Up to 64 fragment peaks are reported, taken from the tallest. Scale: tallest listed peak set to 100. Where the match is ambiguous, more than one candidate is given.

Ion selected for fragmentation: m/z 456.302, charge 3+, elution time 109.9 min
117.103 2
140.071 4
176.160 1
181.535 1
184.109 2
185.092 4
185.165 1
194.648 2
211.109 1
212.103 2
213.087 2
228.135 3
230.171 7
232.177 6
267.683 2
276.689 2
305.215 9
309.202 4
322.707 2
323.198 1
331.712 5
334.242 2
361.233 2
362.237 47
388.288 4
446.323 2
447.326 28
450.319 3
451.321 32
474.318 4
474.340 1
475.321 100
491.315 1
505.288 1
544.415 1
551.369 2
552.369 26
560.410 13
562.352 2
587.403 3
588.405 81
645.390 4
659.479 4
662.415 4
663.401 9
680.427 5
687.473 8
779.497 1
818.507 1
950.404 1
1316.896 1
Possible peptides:
1. [TMTpro]-GILVQTK[TMTpro], secure, 99%
Modifications: a TMTpro tag on the N-terminus and a TMTpro tag on K7
Theoretical neutral mass: 1365.8841 Da
Bond coverage: 6 of 6
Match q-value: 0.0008
Protein: Histone H1.2 (H1-2, P15864)
Position in protein: 91-97
Organism: Mus musculus
Residues whose order the peaks leave open: none
Labelled peaks: 228.135: int. VQ | 267.683: y2-18^2 | 276.689: y2^2 | 305.215: tag ion | 331.712: y3-18^2 | 334.242: a1 | 362.237: b1 | 447.326: a2 | 451.321: y1 | 475.321: b2 | 552.369: y2 | 560.410: a3 | 588.405: b3 | 659.479: a4 | 662.415: y3-18 | 663.401: y3-17 | 680.427: y3 | 687.473: b4 | 779.497: y4

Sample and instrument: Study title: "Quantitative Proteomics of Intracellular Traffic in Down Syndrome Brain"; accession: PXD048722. The sample originates from Mus musculus. Digestion was done with trypsin. Source instrument: Orbitrap Fusion.